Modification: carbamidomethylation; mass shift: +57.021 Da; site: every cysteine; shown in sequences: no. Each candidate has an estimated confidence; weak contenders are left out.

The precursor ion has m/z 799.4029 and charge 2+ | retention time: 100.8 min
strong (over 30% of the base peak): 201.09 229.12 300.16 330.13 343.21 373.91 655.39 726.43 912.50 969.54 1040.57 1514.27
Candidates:
1. VEAEEAGWAGALAAPR	99%
PTMs: none
Molecular formula: C70H108N20O23
Error: +1.0 ppm
Explained intensity: 91%
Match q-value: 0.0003
Protein: Uncharacterized protein (CHLRE_03g145867v5, A0A2K3DVD3)
Ion assignments: 201.09 (EA internal); 229.12 (b2); 300.16 (b3); 330.13 (EAE internal); 343.21 (y3); 655.39 (y7); 726.43 (y8); 912.50 (y9); 969.54 (y10); 1040.57 (y11)

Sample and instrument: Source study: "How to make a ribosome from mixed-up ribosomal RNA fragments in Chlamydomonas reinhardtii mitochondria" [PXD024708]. The sample originates from Chlamydomonas reinhardtii. The study characterises the mitochondrial ribosome of the green alga Chlamydomonas reinhardtii by biochemistry, cryo-EM, cryo-ET and amiRNA knockdowns. Mitoribosomes were isolated from purified mitochondria by sucrose density gradients, and gradient fractions were analysed by nanoLC-MS/MS to identify their protein composition. Only one run is deposited here. Digested with trypsin. The measurements were made on Q Exactive.